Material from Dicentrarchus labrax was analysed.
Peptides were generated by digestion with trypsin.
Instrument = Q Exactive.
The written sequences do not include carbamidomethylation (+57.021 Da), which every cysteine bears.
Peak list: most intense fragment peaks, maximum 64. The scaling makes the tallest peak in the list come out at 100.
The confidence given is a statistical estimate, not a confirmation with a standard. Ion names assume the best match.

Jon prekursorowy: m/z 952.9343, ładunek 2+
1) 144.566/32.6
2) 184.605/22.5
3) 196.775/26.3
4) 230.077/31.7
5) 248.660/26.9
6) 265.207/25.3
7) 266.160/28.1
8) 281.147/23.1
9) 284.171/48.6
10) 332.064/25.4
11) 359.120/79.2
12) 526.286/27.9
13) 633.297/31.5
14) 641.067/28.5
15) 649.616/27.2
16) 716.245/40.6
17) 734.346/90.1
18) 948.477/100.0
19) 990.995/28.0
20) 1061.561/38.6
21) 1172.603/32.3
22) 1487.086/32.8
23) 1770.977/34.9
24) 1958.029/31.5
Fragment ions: 230.077 -> b2 | 266.160 -> y2-H2O | 284.171 -> y2 | 359.120 -> b3 | 633.297 -> y5 | 716.245 -> b6 | 734.346 -> y6 | 948.477 -> y8 | 1061.561 -> y9 | 1172.603 -> y10-NH3
Candidate sequences:
  NDENQDQITITGYEHK (0.99)
Modifications: none; Chemical formula: C79H121N23O32; Monoisotopic mass: 1903.8548 Da; Precursor error: -0.4 ppm; Protein match: Vigilin (hdlbpa, A0A8C4IMB9); Order taken from the database: N1-D2, N4-D6, T9-I10, G12-E14, H15-K16